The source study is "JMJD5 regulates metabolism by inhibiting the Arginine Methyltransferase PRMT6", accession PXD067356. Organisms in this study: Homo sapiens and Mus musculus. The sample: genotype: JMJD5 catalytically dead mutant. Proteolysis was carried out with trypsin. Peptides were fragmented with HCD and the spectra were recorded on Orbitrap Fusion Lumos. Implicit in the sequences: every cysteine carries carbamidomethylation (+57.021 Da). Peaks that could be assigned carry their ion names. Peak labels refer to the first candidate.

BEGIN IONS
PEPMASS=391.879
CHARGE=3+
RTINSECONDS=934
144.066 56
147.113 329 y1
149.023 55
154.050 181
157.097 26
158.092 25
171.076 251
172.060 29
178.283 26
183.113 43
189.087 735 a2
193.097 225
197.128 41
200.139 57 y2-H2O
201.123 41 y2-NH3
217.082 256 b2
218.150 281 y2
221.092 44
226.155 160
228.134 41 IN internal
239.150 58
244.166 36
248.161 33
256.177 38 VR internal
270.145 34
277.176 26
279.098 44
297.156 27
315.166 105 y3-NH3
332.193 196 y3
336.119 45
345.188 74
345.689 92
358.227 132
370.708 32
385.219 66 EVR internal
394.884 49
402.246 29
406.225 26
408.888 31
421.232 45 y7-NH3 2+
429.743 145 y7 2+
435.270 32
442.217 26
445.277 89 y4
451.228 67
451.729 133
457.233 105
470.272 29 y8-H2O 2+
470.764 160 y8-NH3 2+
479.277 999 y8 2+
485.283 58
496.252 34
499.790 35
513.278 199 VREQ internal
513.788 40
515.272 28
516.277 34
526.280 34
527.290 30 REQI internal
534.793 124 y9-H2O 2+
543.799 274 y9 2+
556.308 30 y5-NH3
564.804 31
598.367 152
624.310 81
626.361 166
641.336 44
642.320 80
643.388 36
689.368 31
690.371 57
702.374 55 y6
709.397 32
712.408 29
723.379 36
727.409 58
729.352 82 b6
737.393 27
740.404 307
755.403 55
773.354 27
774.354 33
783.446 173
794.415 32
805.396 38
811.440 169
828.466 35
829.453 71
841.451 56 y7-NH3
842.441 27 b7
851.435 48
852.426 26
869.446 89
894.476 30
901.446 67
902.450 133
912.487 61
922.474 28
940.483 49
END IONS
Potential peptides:
1) SEVREQINAK, very high
PTMs: none
Bonds covered: 8 of 9
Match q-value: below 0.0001
Neutral mass: 1172.615 Da
Order not shown by the fragments: E5-Q6